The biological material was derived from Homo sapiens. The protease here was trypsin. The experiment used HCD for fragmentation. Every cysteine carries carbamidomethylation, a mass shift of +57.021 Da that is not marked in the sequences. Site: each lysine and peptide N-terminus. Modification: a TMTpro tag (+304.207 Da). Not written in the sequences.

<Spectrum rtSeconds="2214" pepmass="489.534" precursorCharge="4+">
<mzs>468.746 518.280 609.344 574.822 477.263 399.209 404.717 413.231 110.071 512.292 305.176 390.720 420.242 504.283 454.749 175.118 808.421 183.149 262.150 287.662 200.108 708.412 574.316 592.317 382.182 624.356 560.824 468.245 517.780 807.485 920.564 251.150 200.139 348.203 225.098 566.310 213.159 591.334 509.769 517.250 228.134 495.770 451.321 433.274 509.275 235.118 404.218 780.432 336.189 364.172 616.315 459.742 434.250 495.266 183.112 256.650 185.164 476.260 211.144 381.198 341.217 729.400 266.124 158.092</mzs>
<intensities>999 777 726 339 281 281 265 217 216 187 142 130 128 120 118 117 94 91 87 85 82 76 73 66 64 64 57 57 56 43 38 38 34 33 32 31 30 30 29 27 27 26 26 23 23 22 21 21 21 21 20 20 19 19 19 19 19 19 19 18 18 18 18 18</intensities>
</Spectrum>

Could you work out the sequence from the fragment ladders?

Precursor m/z = 489.534, charge = 4+, neutral mass = 1954.107 Da.

y series, C-terminal end first, starting from the mass of water plus a proton (19.018):
y1 175.118: +156.100 = R
y2 262.150: +87.032 = S
y3 399.209: +137.059 = H
y4 512.292: +113.083 = L/I
y5 609.344: +97.052 = P
y6 708.412: +99.068 = V
y7 807.485: +99.073 = V
y8 920.564: +113.079 = L/I
The last y ion falls 1034.55 short of MH+, which corresponds to an unassigned stretch

b series read N-terminus first; origin at a proton (1.007):
b1 420.242: +419.235 = D with the terminal +304.21
b2 477.263: +57.021 = G
b3 574.316: +97.053 = P
b5 808.421: +234.105 = a gap consistent with A + Y, or F + S, or H + P

Joining the ladders at b 808.421 and y 920.564: 227.14 = a gap consistent with A + R, or L/I + N, or Q + V

Reading, N- to C-terminus: DGP[234.105 Da][227.14 Da]LVVPLHSR (unresolved stretches are given as masses). Read L as L or I.

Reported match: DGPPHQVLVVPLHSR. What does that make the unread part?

234.105 Da is PH, whose residues add up to 234.112.
227.14 Da is QV, whose residues add up to 227.127.
The peptide's calculated mass is 1954.107 Da.

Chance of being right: 99%
Explained peaks:
110.071 immonium H
158.092 y1-NH3
175.118 y1
183.149 int PL-CO
185.164 int VL-CO
200.108 y3^2
200.139 int QV-CO
211.144 int PL
213.159 int VL
225.098 int HS
228.134 int QV
235.118 int PH
251.150 int LH
256.650 y4^2
262.150 y2
266.124 int HQ
305.176 y5^2
341.217 int QVL
348.203 int PLH
381.198 y3-H2O
382.182 y3-NH3
399.209 y3
404.717 b5^2
420.242 b1
459.742 b6-H2O^2
468.746 b6^2
477.263 b2
495.266 y4-NH3
509.275 b7-H2O^2
509.769 b7-NH3^2
512.292 y4
518.280 b7^2
566.310 b8-NH3^2
574.316 b3
574.822 b8^2
591.334 y5-H2O
592.317 y5-NH3
609.344 y5
624.356 b9^2
708.412 y6
780.432 a5
807.485 y7
808.421 b5
920.564 y8